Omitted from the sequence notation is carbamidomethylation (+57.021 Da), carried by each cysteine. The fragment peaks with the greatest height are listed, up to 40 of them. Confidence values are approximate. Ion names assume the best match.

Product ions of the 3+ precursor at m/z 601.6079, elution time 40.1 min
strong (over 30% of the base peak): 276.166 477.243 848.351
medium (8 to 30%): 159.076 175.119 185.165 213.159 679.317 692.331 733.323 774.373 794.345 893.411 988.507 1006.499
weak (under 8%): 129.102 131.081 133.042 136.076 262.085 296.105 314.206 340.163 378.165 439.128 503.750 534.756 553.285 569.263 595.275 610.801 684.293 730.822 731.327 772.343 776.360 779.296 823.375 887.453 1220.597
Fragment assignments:
- 175.119: y(1) +R
- 276.166: y(2) +T
- 679.317: y(5) +CKD
- 340.163: y(5)++
- 794.345: y(6) +D
- 893.411: y(7) +V
- 1006.499: y(8) +I
- 503.750: y(8)++
- 553.285: y(9)++ +V
- 1220.597: y(10) +D
- 610.801: y(10)++
- 692.331: y(11)++ +Y
- 772.343: y(12)++ +C
- 159.076: b(2) +TG
- 779.296: b(7)-H2O
- 131.081: a(2)
- 185.165: VI-CO internal
- 213.159: VI internal
- 262.085: TC internal
- 378.165: YDV internal
- 439.128: CYD internal
- 133.042: immonium C(cam)
- 136.076: immonium Y
Possible peptides:
1) TGTCYDVIVDCKDTR 0.99
Modifications: only the fixed ones
Formula: C73H119N21O28S2
Monoisotopic mass: 1801.7975 Da
Precursor error: +2.4 ppm
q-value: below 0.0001
Measured neutral mass: 1801.802 Da
Order not fixed by the main ion series: T1-G2, C11-D13

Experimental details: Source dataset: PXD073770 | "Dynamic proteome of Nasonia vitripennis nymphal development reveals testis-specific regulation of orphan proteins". Material from Nasonia vitripennis was analysed. Enzyme: trypsin. Instrument = Q Exactive HF.